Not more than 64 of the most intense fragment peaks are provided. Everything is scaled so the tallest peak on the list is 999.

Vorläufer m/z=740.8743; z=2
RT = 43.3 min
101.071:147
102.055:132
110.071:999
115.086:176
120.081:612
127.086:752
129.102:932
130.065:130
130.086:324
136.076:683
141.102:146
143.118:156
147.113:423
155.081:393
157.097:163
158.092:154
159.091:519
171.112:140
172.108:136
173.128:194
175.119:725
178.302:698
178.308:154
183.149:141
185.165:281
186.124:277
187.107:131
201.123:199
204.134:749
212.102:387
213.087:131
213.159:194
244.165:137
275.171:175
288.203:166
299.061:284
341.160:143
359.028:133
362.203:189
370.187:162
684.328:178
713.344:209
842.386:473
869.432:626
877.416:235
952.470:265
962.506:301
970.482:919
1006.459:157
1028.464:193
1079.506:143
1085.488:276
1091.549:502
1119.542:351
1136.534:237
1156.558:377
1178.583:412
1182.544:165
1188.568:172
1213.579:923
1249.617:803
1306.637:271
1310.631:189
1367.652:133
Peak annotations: y1-H2O (129.102), y1-NH3 (130.086), a2 (143.118), y1 (147.113), imm. W (159.091), b2 (171.112), y2-H2O (186.124), y2-NH3 (187.107), y2 (204.134), int. GPG (212.102), y3 (275.171), int. PGW (341.160), y4 (362.203), y14++ (684.328), y7 (713.344), y9 (869.432), y10-H2O (952.470), y10 (970.482), a11 (1091.549), b11 (1119.542), y11 (1156.558), b12-H2O (1188.568), y12 (1213.579), y13 (1310.631), y14 (1367.652)
Peptide: LGPGWTGVSIESAGK + a sodium ion in place of a proton (+21.982 Da) (site open)
Confidence: 90%
Other possibilities: nothing close
Species: Scylla paramamosain
Measured neutral mass: 1479.734 Da

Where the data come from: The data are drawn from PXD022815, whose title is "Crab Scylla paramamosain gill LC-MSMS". The analysed material came from Scylla paramamosain. Digestion: trypsin. Instrument and fragmentation method: Orbitrap Fusion Lumos, HCD.